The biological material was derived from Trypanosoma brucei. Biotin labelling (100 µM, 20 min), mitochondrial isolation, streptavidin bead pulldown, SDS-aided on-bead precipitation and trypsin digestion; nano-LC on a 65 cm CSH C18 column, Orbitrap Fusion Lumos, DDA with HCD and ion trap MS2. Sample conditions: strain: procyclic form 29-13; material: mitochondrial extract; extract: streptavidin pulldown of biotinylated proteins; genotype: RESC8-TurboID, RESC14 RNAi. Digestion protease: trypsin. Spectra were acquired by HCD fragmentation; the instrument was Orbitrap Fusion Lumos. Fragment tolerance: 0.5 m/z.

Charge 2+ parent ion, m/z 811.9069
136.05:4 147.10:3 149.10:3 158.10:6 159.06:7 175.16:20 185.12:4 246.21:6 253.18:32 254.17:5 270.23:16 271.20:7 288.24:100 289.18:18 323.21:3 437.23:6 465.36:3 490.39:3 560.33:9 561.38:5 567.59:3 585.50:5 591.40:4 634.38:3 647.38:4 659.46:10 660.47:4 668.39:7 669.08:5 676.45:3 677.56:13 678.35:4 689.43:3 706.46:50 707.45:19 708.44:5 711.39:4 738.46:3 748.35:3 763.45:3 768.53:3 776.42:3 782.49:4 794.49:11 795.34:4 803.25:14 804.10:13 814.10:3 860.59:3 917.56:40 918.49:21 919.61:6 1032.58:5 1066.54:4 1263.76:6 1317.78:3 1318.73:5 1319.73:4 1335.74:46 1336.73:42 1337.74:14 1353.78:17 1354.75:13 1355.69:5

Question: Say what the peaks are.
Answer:
mz,ion
158.10,y1-NH3
159.06,W immonium
175.16,y1
253.18,b2-NH3
270.23,b2
288.24,y2
437.23,b4-NH3
490.39,y4
585.50,y10^2+
591.40,b5
659.46,y5-NH3 or b12-H2O^2+
676.45,y5
677.56,y12^2+
689.43,b6-NH3
706.46,b6
707.45,b6 iso1
803.25,precursor-H2O^2+
917.56,y8
918.49,y8 iso1
1032.58,y9
1317.78,b12-H2O
1318.73,b12-NH3
1319.73,b12-NH3 iso1
1335.74,b12
1336.73,b12 iso1
1353.78,y12
1354.75,y12 iso1

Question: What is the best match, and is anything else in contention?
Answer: LRPSHDGPSWSDLR (confidence 0.99)

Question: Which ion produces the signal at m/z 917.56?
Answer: m/z 917.56 is y8: the last 8 residues (GPSWSDLR), charge 1+.

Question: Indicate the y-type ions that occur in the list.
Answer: y1, y2, y4, y5, y8, y9, y10 and y12.

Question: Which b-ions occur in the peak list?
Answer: b2, b5, b6 and b12.